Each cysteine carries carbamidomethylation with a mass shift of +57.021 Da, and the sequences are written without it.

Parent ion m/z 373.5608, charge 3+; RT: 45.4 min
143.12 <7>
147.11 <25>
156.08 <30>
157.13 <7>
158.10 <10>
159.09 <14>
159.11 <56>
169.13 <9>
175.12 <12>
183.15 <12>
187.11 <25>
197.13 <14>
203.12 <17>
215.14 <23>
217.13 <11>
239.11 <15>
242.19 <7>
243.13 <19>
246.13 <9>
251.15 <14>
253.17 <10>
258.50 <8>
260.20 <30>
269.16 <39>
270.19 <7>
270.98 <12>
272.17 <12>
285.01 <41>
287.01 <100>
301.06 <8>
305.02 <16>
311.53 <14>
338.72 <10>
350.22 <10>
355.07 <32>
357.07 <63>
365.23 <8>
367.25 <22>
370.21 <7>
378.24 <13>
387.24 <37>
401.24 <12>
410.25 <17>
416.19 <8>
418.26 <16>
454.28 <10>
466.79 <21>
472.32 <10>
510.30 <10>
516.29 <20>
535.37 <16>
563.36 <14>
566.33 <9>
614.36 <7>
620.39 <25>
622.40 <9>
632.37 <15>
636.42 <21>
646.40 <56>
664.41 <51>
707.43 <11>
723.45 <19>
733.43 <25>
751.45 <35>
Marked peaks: 159.11 -> a2; 269.16 -> y2; 187.11 -> b2; 466.79 -> y8++; 418.26 -> y7++; 251.15 -> y2-H2O; 311.53 -> y8+++; 510.30 -> y9++; 566.33 -> y5; 370.21 -> y3
Best match: VSPLRPVTHL
Certainty: high, 90%
Modified residues: none
Molecular formula: C51H87N15O13
Share of listed intensity explained: 17%
Bonds covered: 6 of 9
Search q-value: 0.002
Neutral mass: 1117.661 Da
Peptide ends: one end was not made by the enzyme
Residues whose order the peaks leave open: L4-R5, P6-V7, H9-L10

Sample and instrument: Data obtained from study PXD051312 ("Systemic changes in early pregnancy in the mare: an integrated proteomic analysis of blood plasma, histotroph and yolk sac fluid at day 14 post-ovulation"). The sample is from Equus caballus. Digestion enzyme: trypsin. Fragmented by HCD.